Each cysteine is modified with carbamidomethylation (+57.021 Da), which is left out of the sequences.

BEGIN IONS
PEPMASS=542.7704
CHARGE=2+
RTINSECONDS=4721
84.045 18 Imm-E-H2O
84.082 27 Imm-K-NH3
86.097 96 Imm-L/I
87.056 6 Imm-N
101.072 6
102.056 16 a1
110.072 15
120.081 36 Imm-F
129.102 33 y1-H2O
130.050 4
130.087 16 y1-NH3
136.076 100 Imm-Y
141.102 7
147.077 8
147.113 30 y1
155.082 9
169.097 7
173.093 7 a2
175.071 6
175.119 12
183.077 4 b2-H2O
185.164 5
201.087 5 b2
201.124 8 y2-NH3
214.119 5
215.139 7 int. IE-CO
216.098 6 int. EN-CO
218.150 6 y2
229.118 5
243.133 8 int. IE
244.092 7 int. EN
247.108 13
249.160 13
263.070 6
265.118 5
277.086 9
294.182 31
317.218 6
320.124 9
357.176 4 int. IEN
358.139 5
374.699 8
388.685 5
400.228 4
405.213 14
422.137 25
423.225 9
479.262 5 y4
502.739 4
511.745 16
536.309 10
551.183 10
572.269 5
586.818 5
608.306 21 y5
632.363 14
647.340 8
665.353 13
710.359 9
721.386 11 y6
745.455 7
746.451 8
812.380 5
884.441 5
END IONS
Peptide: EAYIENFAK, probability 99%
Theoretical neutral mass: 1083.5237 Da; Precursor error: +2.4 ppm; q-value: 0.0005; Protein: SWI/SNF global transcription activator complex subunit SWP82 (SWP82, P43554); Location: 287-295; Protein's organism: Saccharomyces cerevisiae; Measured neutral mass: 1083.526 Da; Order taken from the database: E1-A2, N6-F7

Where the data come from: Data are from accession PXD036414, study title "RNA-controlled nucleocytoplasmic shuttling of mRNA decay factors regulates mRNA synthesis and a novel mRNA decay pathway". Taxon: Saccharomyces cerevisiae. Sample details: treatment: anti-FLAG pull-down (bait Xrn1-FLAG); extract: SDS-PAGE in-gel tryptic digest. The enzyme used for digestion was trypsin. Recorded with HCD fragmentation (instrument: Q Exactive).